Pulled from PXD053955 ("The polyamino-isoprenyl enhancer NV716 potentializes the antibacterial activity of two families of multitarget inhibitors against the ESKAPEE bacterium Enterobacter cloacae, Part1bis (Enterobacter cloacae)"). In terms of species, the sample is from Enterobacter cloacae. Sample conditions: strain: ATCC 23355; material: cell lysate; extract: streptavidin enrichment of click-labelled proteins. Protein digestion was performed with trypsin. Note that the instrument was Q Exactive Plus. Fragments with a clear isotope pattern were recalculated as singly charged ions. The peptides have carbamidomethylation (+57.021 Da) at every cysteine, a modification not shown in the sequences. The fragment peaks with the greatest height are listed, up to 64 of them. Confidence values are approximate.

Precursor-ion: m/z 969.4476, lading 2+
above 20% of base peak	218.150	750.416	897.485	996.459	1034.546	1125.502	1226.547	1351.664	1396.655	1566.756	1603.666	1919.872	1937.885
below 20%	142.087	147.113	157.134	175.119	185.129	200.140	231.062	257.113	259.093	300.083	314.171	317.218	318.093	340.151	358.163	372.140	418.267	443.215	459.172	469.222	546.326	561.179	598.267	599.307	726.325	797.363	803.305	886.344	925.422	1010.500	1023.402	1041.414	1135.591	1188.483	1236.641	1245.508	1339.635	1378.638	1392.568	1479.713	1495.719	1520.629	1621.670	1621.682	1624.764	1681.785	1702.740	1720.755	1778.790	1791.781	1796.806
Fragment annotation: 147.113 y1, 218.150 y2, 317.218 y3, 418.267 y4, 546.326 y5, 750.416 y7, 897.485 y8, 1034.546 y9, 1135.591 y10, 1236.641 y11, 1351.664 y12, 1479.713 y13, 1566.756 y14, 1681.785 y15, 1796.806 y16, 142.087 b1, 257.113 b2, 372.140 b3, 459.172 b4, 803.305 b7, 1041.414 b9, 1188.483 b10, 1245.508 b11, 1392.568 b12, 1520.629 b13, 1621.682 b14, 1720.755 b15, 1791.781 b16, 200.140 y2-H2O, 1778.790 y16-H2O, 886.344 b8-H2O, 1023.402 b9-H2O, 1603.666 b14-H2O, 1702.740 b15-H2O, 1937.885 precursor, 231.062 int(DD), 300.083 int(DDS-H2O), 318.093 int(DDS)
Rank 1: [+42.0106]-VDDSQDTTHFGFQTVAK
Match confidence: very strong
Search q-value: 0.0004
Neutral mass: 1936.881 Da